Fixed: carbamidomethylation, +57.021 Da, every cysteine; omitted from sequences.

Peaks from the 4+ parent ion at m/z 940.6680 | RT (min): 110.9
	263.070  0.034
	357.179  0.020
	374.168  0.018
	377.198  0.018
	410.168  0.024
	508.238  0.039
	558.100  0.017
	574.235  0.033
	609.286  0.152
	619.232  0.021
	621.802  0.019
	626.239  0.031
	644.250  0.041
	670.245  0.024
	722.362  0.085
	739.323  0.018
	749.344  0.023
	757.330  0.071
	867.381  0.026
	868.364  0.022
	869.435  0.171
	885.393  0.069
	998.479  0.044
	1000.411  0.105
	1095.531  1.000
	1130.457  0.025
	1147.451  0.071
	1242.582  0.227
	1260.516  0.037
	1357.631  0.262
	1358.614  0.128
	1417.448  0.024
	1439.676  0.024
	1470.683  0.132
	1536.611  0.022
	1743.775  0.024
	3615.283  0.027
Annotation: {"internal DM[Oxidation]": 263.070, "internal FPE": 374.168, "y3+": 377.198, "b4-H2O+": 410.168, "y4+": 508.238, "y5+": 609.286, "y10++": 621.802, "b6-H2O+": 626.239, "b6+": 644.250, "y6+": 722.362, "b7-H2O+": 739.323, "b7+": 757.330, "b8-H2O+": 867.381, "b8-NH3+": 868.364, "y7+": 869.435, "b8+": 885.393, "y8+": 998.479, "b9+": 1000.411, "y9+": 1095.531, "b10+": 1147.451, "y10+": 1242.582, "b11+": 1260.516, "y11+": 1357.631, "y12+": 1470.683}
Match: NPSESELQDM[Oxidation]INEVDADNNGTIDFPEFLTMMAR
Match probability: 0.99
Formula: C157H243N41O60S3 | Calculated monoisotopic mass: 3758.6386 Da | Mass error: +1.1 ppm | Intensity explained: 87% | Bonds covered: 16 of 32 | Specificity: one end was not made by the enzyme

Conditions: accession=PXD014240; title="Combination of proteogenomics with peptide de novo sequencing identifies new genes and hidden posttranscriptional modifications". Derived from Sordaria macrospora. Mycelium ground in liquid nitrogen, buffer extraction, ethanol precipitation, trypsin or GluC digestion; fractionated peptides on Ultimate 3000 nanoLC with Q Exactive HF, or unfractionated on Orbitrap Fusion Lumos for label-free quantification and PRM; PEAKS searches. Proteins were proteolysed with trypsin.